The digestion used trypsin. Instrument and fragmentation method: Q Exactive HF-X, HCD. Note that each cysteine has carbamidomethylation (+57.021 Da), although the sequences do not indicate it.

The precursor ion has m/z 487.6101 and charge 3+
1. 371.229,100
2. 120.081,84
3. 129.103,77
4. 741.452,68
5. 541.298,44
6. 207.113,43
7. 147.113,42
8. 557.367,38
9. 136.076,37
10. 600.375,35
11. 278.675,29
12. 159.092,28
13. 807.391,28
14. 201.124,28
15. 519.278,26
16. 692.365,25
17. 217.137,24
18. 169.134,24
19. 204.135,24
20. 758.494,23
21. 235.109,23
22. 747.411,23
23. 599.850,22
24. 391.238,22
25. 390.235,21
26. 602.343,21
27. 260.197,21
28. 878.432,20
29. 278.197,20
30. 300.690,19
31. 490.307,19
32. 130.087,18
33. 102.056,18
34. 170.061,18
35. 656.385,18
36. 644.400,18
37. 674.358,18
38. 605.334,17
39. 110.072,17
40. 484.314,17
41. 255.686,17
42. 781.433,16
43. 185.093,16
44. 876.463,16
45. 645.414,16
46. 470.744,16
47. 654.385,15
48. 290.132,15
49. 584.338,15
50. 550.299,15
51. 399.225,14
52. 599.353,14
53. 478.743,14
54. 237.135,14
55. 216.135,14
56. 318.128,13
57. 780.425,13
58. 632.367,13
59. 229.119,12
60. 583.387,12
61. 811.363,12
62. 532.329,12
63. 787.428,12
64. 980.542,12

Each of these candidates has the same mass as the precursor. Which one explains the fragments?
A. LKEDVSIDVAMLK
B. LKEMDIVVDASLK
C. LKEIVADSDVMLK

C, i.e. LKEIVADSDVMLK. Matched b and y ions by option: 5 for A, 5 for B and 12 for C.

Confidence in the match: 90%
Annotation:
- y1, 147.113
- y2, 260.197
- y3, 391.238
- y4, 490.307
- y5, 605.334
- y6, 692.365
- y7, 807.391
- y8, 878.432
- y12²⁺, 674.358
- b3, 371.229
- b4, 484.314
- b5, 583.387
- y1-H2O, 129.103
- y1-NH3, 130.087
- int(IVAD), 399.225
- imm E, 102.056